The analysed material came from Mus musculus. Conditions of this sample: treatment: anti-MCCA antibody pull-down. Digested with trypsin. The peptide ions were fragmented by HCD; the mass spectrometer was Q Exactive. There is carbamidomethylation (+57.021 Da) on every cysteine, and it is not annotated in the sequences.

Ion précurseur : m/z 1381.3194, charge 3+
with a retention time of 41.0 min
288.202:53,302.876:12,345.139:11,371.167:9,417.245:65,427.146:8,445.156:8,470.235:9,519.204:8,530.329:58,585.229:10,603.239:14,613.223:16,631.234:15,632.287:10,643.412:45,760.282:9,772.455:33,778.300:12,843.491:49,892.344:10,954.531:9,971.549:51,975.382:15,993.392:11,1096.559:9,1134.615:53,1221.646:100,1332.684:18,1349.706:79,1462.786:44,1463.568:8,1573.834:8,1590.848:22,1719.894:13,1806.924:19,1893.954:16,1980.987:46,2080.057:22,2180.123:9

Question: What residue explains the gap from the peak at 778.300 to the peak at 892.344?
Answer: The residue mass of asparagine (N) is 114.043, which matches the gap of 114.044.

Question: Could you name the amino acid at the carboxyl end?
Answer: Arginine [R].

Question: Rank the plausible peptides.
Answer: EAEDWFNTQTEELNQQVVSSSEQLQSYQAEIIELR [99%]

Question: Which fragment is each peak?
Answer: 288.202 (y(2)), 345.139 (int. SEQ), 371.167 (int. NQQ), 417.245 (y(3)), 427.146 (b(4)-H2O), 445.156 (b(4)), 470.235 (int. NQQV), 530.329 (y(4)), 603.239 (a(5)), 613.223 (b(5)-H2O), 631.234 (b(5)), 643.412 (y(5)), 772.455 (y(6)), 778.300 (b(6)), 843.491 (y(7)), 892.344 (b(7)), 954.531 (y(8)-NH3), 971.549 (y(8)), 975.382 (b(8)-H2O), 993.392 (b(8)), 1134.615 (y(9)), 1221.646 (y(10)), 1332.684 (y(11)-NH3), 1349.706 (y(11)), 1462.786 (y(12)), 1463.568 (b(12)-NH3), 1590.848 (y(13)), 1719.894 (y(14)), 1806.924 (y(15)), 1893.954 (y(16)), 1980.987 (y(17)), 2080.057 (y(18))

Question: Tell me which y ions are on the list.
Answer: y2, y3, y4, y5, y6, y7, y8, y9, y10, y11, y12, y13, y14, y15, y16, y17 and y18.